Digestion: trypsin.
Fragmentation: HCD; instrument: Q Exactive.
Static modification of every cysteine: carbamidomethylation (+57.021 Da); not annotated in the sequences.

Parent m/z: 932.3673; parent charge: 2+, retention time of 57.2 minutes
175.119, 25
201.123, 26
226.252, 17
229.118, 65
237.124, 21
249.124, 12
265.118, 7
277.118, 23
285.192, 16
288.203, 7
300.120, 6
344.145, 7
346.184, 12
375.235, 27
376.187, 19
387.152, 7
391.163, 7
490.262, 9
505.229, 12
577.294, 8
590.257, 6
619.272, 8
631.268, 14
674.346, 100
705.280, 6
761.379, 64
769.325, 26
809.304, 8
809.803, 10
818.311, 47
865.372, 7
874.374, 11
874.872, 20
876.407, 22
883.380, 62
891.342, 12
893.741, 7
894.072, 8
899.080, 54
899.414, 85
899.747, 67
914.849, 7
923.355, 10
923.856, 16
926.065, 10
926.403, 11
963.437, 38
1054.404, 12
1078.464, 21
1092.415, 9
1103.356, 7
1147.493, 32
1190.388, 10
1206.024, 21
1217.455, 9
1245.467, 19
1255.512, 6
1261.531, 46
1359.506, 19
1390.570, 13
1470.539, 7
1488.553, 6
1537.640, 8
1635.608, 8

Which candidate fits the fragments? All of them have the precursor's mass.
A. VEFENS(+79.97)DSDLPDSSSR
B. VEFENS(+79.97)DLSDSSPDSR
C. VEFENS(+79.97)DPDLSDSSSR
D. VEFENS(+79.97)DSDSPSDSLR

D; VEFENS(+79.97)DSDSPSDSLR. Matches (b and y ions) = 15 for A, 12 for B, 12 for C and 21 for D.

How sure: 99%
Annotation:
175.119	y1
288.203	y2
375.235	y3
490.262	y4
577.294	y5
674.346	y6
761.379	y7
876.407	y8
963.437	y9
1078.464	y10
1245.467	y11
1359.506	y12
1488.553	y13
1635.608	y14
818.311	y14++
229.118	b2
376.187	b3
505.229	b4
619.272	b5
1103.356	b9
1190.388	b10
1147.493	y11-H3PO4
1261.531	y12-H3PO4
631.268	y12-H3PO4++
1390.570	y13-H3PO4
1470.539	y13-H2O
1537.640	y14-H3PO4
769.325	y14-H3PO4++
809.304	y14-H2O++
809.803	y14-NH3++
1092.415	b10-H3PO4
201.123	a2
883.380	precursor-H3PO4++
923.355	precursor-H2O++
923.856	precursor-NH3++
249.124	internal EF-CO
277.118	internal EF
300.120	internal DSP
387.152	internal SDSP
391.163	internal FEN